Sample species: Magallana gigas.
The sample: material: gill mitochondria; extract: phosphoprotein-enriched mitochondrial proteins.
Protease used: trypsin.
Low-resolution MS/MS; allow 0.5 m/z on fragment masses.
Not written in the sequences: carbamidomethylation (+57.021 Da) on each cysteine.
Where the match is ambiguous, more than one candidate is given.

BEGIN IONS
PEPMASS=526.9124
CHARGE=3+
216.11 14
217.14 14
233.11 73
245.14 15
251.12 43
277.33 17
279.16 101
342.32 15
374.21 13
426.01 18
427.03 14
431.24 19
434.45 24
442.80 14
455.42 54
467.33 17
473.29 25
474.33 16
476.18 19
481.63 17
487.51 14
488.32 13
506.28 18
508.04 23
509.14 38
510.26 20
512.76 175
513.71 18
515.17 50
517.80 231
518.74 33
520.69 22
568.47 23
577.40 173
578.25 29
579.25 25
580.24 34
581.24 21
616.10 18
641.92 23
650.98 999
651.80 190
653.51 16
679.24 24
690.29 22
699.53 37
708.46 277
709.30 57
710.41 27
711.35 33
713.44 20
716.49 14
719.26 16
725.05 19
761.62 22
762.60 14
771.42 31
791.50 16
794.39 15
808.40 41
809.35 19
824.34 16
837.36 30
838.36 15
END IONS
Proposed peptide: YDFEDGTWVYKR
Confidence: 0.99
Other candidates: none
PTMs: none
Calculated monoisotopic mass: 1577.7151 Da
Precursor mass error: +0.2 ppm
Explained intensity: 52%
Cleavages seen: 5 of 11
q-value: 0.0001
Source protein: ferroxidase (A0A8W8I1J6)
Residues: 131-142
Measured neutral mass: 1577.715 Da
Fragment matches: y10^2 = 650.98, y11^2 = 708.46, y8^2 = 512.76, y9^2 = 577.40, b2 = 279.16, y7^2 = 455.42, a2 = 251.12